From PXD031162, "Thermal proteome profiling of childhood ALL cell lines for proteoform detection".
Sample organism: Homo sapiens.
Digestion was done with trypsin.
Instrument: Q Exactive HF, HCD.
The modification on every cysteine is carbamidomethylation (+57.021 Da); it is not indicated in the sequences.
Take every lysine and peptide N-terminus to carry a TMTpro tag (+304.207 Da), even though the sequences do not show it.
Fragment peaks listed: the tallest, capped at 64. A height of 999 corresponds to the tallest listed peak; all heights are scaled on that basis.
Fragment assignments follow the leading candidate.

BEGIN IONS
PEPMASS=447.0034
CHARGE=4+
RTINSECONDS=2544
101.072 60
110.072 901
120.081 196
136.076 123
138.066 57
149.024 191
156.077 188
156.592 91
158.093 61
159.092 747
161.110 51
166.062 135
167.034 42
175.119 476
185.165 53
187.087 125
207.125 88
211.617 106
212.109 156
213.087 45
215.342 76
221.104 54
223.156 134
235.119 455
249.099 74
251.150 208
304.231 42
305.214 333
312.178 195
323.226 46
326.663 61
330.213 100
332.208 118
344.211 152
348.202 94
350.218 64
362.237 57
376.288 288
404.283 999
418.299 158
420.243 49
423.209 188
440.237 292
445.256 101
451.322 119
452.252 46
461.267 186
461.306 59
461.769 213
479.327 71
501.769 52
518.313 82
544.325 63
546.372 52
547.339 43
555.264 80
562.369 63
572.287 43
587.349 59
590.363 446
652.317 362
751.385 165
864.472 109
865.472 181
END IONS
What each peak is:
- y(1), 175.119
- y(2), 312.178
- y(2)²⁺, 156.592
- y(3), 440.237
- y(4), 555.264
- y(5), 652.317
- y(5)²⁺, 326.663
- y(6), 751.385
- y(7), 864.472
- b(1), 404.283
- b(2), 590.363
- b(5)²⁺, 461.267
- y(1)-NH3, 158.093
- y(3)-NH3, 423.209
- y(3)-NH3²⁺, 212.109
- a(1), 376.288
- a(2), 562.369
- int PH-CO, 207.125
- int PD, 213.087
- int HL-CO, 223.156
- int PH, 235.119
- int HL, 251.150
- int PHL, 348.202
- int HLV, 350.218
- int PPHL, 445.256
- int PPHLV, 544.325
- immonium Q, 101.072
- immonium H, 110.072
- immonium W, 159.092
- intact tag, 305.214
- b(5)²⁺ isotope, 461.769
Match: VWPPHLVPDQHR
Conf.: high, 99%
Alternative assignments: none close
Modifications: only the fixed ones; Molecular formula: C77[13C]7H126N22[15N]2O19; Monoisotopic mass: 1783.9807 Da; Error: +2.1 ppm; Share of listed intensity explained: 72%; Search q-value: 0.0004; Source protein: Isoform 4 of Serine/threonine-protein kinase SIK3 (SIK3, Q9Y2K2-8); Position in protein: 592-603; Protein's organism: Homo sapiens; Neutral mass: 1783.984 Da